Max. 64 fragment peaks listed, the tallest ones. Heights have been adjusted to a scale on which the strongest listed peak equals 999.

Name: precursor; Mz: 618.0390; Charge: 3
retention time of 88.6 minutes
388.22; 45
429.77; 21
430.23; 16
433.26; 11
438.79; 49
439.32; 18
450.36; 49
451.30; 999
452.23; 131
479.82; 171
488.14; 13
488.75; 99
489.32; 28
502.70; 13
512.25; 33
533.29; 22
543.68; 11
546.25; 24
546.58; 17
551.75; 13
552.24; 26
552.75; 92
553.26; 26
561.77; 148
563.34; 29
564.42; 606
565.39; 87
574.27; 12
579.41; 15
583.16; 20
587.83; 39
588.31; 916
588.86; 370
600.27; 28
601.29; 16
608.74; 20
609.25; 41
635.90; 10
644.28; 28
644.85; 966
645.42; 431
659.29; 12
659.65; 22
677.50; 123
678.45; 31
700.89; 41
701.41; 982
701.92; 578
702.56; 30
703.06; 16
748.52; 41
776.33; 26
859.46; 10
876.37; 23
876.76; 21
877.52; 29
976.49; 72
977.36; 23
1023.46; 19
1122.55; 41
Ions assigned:
mz,ion
451.30,y1+
564.42,y2+
677.50,y3+
748.52,y4+
438.79,y5++
776.33,b4+
877.52,b5+
976.49,b6+
552.75,b7++
588.31,b8++
644.85,b9++
701.41,b10++
479.82,b6-H2O++ or y6-NH3++
488.75,b6++ or y6++
452.23,y1+ M+1
565.39,y2+ M+1
678.45,y3+ M+1
977.36,b6+ M+1
Ranking:
1) [+304.2071]-DDLQTVQALLK[+304.2071] (secure)
Modified residues: a TMTpro tag on the N-terminus and a TMTpro tag on K11 | Elemental formula: C70[13C]14H144N16[15N]4O25 | Calculated mass: 1851.0963 Da | Share of listed intensity explained: 69% | Cleavages seen: 7 of 10 | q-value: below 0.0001 | Protein: Nucleotide-binding protein KY5_4764c (KY5_4764c, A0A291QDT6) | Organism: Streptomyces formicae | Precursor neutral mass: 1851.095 Da | Residues whose order the peaks leave open: D1-Q4

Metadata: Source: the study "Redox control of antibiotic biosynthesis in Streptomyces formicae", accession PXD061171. This sample is of Streptomyces formicae origin. The sample: material: whole-cell biomass; medium: SFM agar; time: 5 days growth. Proteins were digested with trypsin. Data were collected with CID fragmentation on Orbitrap Eclipse. Low-resolution MS/MS; allow 0.5 m/z on fragment masses.